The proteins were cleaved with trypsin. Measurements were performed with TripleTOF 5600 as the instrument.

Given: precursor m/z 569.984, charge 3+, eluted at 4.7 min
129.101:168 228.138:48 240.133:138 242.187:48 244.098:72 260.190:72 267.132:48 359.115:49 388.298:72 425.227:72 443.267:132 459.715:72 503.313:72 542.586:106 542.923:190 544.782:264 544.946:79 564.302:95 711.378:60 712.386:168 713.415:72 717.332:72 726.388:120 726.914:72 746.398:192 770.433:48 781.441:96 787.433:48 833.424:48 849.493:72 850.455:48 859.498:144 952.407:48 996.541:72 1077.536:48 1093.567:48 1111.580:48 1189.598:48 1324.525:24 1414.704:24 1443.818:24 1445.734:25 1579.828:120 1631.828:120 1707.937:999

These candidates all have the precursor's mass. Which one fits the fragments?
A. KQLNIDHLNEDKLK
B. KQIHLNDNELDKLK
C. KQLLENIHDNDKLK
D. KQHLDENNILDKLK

A

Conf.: confident
Peak labels: 260.190 y2+, 503.313 y4+, 746.398 y6+, 859.498 y7+, 996.541 y8+, 1111.580 y9+, 726.388 y12++, 1579.828 y13+, 712.386 b6+, 425.227 b7++, 129.101 y1-H2O+, 1093.567 y9-H2O+, 240.133 b2-NH3+, 564.302 parent-NH3+++, 359.115 int. NED